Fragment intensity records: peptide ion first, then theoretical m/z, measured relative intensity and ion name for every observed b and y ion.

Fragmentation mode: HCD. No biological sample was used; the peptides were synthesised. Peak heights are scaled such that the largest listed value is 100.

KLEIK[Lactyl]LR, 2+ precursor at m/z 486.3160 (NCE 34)
175.119;36 (y_1+)
242.186;4 (b_2+)
288.203;10 (y_2+)
371.229;4 (b_3+)
484.313;1 (b_4+)
488.319;15 (y_3+)
601.403;35 (y_4+)
730.446;100 (y_5+)
843.530;91 (y_6+)

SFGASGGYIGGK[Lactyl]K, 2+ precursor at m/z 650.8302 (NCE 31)
147.113;86 (y_1+)
235.108;65 (b_2+)
292.129;100 (b_3+)
347.229;17 (y_2+)
363.166;6 (b_4+)
404.250;31 (y_3+)
450.198;1 (b_5+)
461.272;69 (y_4+)
469.751;5 (y_9++)
574.356;21 (y_5+)
607.314;48 (y_12++)
727.305;3 (b_8+)
794.441;2 (y_7+)
851.462;72 (y_8+)
938.494;98 (y_9+)
1009.531;10 (y_10+)
1066.553;50 (y_11+)

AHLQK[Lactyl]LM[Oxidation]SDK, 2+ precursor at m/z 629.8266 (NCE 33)
147.113;8 (y_1+)
209.103;100 (b_2+)
262.140;5 (y_2+)
322.187;30 (b_3+)
325.685;1 (b_5++)
349.172;12 (y_3+)
382.227;1 (b_6++)
450.246;7 (b_4+)
455.744;1 (b_7++)
496.207;10 (y_4+)
525.779;1 (y_8++)
594.308;19 (y_9++)
609.291;10 (y_5+)
650.362;10 (b_5+)
763.446;8 (b_6+)
809.407;11 (y_6+)
910.482;3 (b_7+)
937.466;18 (y_7+)
997.514;1 (b_8+)
1050.550;41 (y_8+)
1112.541;3 (b_9+)
1187.609;1 (y_9+)

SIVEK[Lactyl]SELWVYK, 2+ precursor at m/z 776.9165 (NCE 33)
147.113;32 (y_1+)
201.123;100 (b_2+)
300.192;8 (b_3+)
310.176;19 (y_2+)
409.245;8 (y_3+)
429.234;5 (b_4+)
595.324;10 (y_4+)
837.451;5 (y_6+)
924.483;17 (y_7+)
1124.599;8 (y_8+)
1253.641;7 (y_9+)
1352.710;5 (y_10+)

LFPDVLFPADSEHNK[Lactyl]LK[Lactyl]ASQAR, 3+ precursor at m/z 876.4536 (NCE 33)
175.119;8 (y_1+)
246.156;3 (y_2+)
261.160;8 (b_2+)
374.215;2 (y_3+)
461.247;8 (y_4+)
473.239;2 (b_4+)
532.284;12 (y_5+)
572.308;9 (b_5+)
648.855;7 (y_10++)
685.392;1 (b_6+)
713.376;8 (y_11++)
732.400;12 (y_6+)
756.892;6 (y_12++)
814.405;7 (y_13++)
845.484;10 (y_7+)
849.924;5 (y_14++)
898.450;100 (y_15++)
971.984;40 (y_16++)
1028.526;13 (y_17++)
1045.600;8 (y_8+)
1078.061;5 (y_18++)
1135.574;4 (y_19++)
1159.643;17 (y_9+)
1184.101;5 (y_20++)
1296.702;11 (y_10+)
1425.745;32 (y_11+)
1512.776;4 (y_12+)
1627.803;2 (y_13+)
1698.841;2 (y_14+)
1795.893;11 (y_15+)
1942.962;2 (y_16+)

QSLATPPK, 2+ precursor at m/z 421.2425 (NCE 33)
147.113;100 (y_1+)
216.098;2 (b_2+)
244.166;29 (y_2+)
329.182;5 (b_3+)
341.218;10 (y_3+)
357.213;3 (y_7++)
400.219;7 (b_4+)
513.303;8 (y_5+)
713.419;1 (y_7+)

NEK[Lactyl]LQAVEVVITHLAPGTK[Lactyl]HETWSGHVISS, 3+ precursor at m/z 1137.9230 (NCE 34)
193.082;2 (y_2+)
244.093;14 (b_2+)
300.161;5 (y_6++)
444.209;100 (b_3+)
542.288;4 (b_9++)
542.293;4 (y_5+)
557.293;17 (b_4+)
620.291;2 (y_11++)
685.352;2 (b_5+)
686.347;4 (y_7+)
756.389;8 (b_6+)
847.910;4 (y_15++)
973.474;4 (y_9+)
1008.500;5 (y_18++)
1059.024;3 (y_19++)
1083.568;3 (b_9+)
1102.516;3 (y_10+)
1239.575;8 (y_11+)
1270.671;7 (b_22++)
1279.156;5 (y_23++)
1364.209;5 (y_25++)
1428.238;3 (y_26++)
1484.780;5 (y_27++)
1533.827;5 (b_13+)
1646.911;5 (b_14+)
1694.813;21 (y_15+)
1765.850;9 (y_16+)
1878.934;5 (y_17+)

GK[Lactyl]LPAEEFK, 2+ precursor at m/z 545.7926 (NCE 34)
147.113;21 (y_1+)
258.145;99 (b_2+)
294.181;16 (y_2+)
312.155;2 (y_5++)
360.682;5 (y_6++)
371.229;16 (b_3+)
417.224;2 (y_7++)
423.224;6 (y_3+)
552.266;11 (y_4+)
623.304;8 (y_5+)
720.356;100 (y_6+)
833.440;36 (y_7+)

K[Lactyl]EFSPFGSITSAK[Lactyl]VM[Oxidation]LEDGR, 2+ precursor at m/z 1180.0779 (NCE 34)
175.119;66 (y_1+)
232.140;56 (y_2+)
330.166;100 (b_2+)
347.167;21 (y_3+)
476.210;17 (y_4+)
477.234;34 (b_3+)
564.266;27 (b_4+)
589.294;19 (y_5+)
736.329;24 (y_6+)
835.398;20 (y_7+)
1106.551;21 (y_9+)
1193.583;25 (y_10+)
1294.631;38 (y_11+)
1551.768;25 (y_14+)

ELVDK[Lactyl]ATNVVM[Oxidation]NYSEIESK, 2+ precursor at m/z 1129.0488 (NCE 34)
147.113;67 (y_1+)
234.145;52 (y_2+)
243.134;84 (b_2+)
363.187;74 (y_3+)
476.271;82 (y_4+)
692.346;79 (y_6+)
1215.556;100 (y_10+)
1529.715;42 (y_13+)

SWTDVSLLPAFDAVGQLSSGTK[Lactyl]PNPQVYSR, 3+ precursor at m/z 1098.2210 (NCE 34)
175.119;31 (y_1+)
213.111;9 (y_3++)
262.151;15 (y_2+)
274.119;12 (b_2+)
425.214;21 (y_3+)
480.749;5 (y_8++)
490.193;8 (b_4+)
524.283;7 (y_4+)
749.394;27 (y_6+)
863.437;7 (y_7+)
960.490;100 (y_8+)
1160.606;8 (y_9+)
1217.620;7 (b_11+)
1261.654;9 (y_10+)
1318.675;14 (y_11+)
1405.707;18 (y_12+)
1492.739;17 (y_13+)
1790.903;9 (y_16+)